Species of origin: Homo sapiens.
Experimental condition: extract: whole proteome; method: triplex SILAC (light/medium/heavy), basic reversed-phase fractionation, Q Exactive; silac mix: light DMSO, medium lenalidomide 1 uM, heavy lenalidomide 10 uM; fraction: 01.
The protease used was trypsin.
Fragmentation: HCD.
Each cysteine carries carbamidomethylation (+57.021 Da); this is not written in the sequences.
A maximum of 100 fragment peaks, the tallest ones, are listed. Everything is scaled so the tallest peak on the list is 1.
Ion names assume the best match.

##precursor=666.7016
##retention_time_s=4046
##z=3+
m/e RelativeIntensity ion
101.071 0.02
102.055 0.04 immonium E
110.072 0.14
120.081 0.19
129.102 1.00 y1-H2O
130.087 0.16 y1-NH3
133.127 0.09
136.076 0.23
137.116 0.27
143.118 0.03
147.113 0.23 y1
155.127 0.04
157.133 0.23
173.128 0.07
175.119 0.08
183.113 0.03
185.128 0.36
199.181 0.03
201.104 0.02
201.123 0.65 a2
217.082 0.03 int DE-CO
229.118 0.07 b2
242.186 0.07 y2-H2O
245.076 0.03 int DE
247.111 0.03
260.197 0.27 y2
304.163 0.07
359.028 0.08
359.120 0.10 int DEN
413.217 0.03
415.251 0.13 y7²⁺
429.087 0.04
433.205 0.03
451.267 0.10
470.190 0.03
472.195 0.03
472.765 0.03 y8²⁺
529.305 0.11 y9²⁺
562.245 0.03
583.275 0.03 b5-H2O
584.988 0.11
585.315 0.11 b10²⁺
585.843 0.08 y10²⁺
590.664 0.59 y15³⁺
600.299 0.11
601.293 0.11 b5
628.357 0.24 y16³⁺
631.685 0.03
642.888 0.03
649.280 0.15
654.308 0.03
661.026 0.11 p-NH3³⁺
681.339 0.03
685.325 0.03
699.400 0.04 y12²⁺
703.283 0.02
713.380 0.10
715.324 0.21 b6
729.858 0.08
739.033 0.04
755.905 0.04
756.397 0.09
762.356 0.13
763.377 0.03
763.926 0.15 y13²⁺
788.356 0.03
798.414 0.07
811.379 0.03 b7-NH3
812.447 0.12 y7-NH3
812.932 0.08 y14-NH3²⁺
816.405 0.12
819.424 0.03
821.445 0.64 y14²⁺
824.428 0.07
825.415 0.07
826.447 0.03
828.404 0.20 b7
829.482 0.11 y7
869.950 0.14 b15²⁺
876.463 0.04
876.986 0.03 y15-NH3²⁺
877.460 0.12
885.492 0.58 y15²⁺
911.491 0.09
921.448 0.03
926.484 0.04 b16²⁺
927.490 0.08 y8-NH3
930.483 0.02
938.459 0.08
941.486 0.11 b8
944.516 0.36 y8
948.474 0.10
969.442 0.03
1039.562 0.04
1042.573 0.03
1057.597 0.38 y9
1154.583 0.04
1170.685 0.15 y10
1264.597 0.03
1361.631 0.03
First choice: DIKDENILIDLNRGELK
Assignment confidence: confident
Other contenders: -
Elemental formula: C86H148N24O30
Precursor mass error: +1.8 ppm
Share of listed intensity explained: 63%
Bonds covered: 12 of 16
Taxon: Homo sapiens